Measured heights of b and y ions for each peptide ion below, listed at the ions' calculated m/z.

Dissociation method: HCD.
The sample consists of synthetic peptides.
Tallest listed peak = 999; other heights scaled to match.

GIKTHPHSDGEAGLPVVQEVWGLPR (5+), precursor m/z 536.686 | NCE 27
- 171.113/23 b2
- 175.119/30 y1
- 272.172/127 y2
- 314.682/119 y5++
- 385.256/52 y3
- 410.867/48 b12+++
- 429.874/38 b13+++
- 442.277/430 y4
- 467.569/22 b14+++
- 492.767/15 y8++
- 499.920/44 b15+++
- 532.943/30 b16+++
- 565.965/39 b17+++
- 580.278/153 b11++
- 615.797/106 b12++
- 628.357/671 y5
- 640.362/357 y11++
- 644.307/999 b13++
- 651.666/47 b19+++
- 700.849/475 b14++
- 727.425/59 y6
- 749.376/36 b15++
- 798.910/204 b16++
- 848.444/96 b17++
- 856.468/48 y7
- 912.474/26 b18++
- 976.995/32 b19++
- 984.526/60 y8
- 1083.595/81 y9

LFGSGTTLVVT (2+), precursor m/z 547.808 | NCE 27
- 120.066/665 y1
- 219.134/999 y2
- 261.160/222 b2
- 777.414/306 b8
- 876.483/245 b9

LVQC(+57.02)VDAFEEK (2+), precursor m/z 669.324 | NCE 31
- 147.113/142 y1
- 213.160/442 b2
- 276.155/327 y2
- 341.218/233 b3
- 405.198/245 y3
- 419.203/29 y7++
- 499.218/40 y8++
- 501.249/62 b4
- 552.266/417 y4
- 563.248/107 y9++
- 612.782/21 y10++
- 623.304/559 y5
- 738.330/917 y6
- 837.399/679 y7
- 997.430/999 y8
- 1125.488/577 y9
- 1224.557/97 y10

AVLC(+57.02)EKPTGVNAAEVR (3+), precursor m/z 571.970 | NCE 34
- 171.113/442 b2
- 175.119/679 y1
- 274.187/300 y2
- 284.197/73 b3
- 330.177/23 y6++
- 474.267/317 y4
- 507.272/154 y10++
- 528.281/53 b10++
- 545.304/306 y5
- 571.320/185 y11++
- 573.270/29 b5
- 635.841/48 y12++
- 656.340/113 b13++
- 659.347/440 y6
- 701.365/37 b6
- 715.856/275 y13++
- 758.416/71 y7
- 772.398/344 y14++
- 815.437/109 y8
- 916.485/124 y9
- 956.487/70 b9
- 1013.537/999 y10
- 1141.632/27 y11
- 1270.675/35 y12

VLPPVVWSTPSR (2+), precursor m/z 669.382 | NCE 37
- 175.119/145 y1
- 213.160/95 b2
- 359.204/41 y3
- 460.251/60 y4
- 514.780/215 y9++
- 547.283/220 y5
- 563.306/999 y10++
- 733.363/519 y6
- 832.431/482 y7
- 931.500/233 y8
- 1028.552/605 y9
- 1125.605/282 y10

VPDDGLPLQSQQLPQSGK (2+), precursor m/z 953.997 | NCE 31
- 147.113/40 y1
- 197.128/42 b2
- 204.134/61 y2
- 291.166/197 y3
- 312.155/45 b3
- 419.225/48 y4
- 427.182/67 b4
- 484.204/92 b5
- 516.278/999 y5
- 597.288/331 b6
- 629.362/176 y6
- 655.857/127 y12++
- 694.341/20 b7
- 757.420/68 y7
- 807.425/47 b8
- 885.479/45 y8
- 904.463/73 y17++
- 935.483/49 b9
- 972.511/154 y9
- 1100.569/87 y10
- 1150.574/25 b11
- 1213.654/31 y11
- 1310.706/761 y12
- 1391.717/84 b13
- 1480.812/42 y14
- 1710.866/32 y16

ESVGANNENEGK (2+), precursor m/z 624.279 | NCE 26
- 147.113/32 y1
- 204.134/175 y2
- 217.082/138 b2
- 316.150/35 b3
- 333.177/43 y3
- 373.172/29 b4
- 447.220/107 y4
- 466.707/174 y9++
- 516.241/629 y10++
- 558.252/30 b6
- 559.757/37 y11++
- 576.262/73 y5
- 690.305/184 y6
- 804.348/585 y7
- 875.385/243 y8
- 915.380/73 b9
- 932.407/999 y9
- 1031.475/134 y10

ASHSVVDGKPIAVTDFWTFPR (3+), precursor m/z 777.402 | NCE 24
- 175.119/134 y1
- 272.172/302 y2
- 296.135/316 b3
- 383.167/216 b4
- 419.240/248 y3
- 482.236/318 b5
- 489.754/91 b10++
- 520.288/388 y4
- 546.296/404 b11++
- 581.304/291 b6
- 581.814/404 b12++
- 631.349/612 b13++
- 681.872/289 b14++
- 696.331/350 b7
- 706.367/477 y5
- 725.380/999 y12++
- 739.386/443 b15++
- 753.353/165 b8
- 812.920/388 b16++
- 817.938/442 y14++
- 853.436/407 y6
- 875.452/261 y15++
- 881.448/358 b9
- 905.960/177 b17++
- 924.986/777 y16++
- 956.484/184 b18++
- 968.462/380 y7
- 974.520/331 y17++
- 1018.036/794 y18++
- 1030.018/173 b19++
- 1069.510/716 y8
- 1168.579/365 y9
- 1239.616/378 y10
- 1449.753/221 y12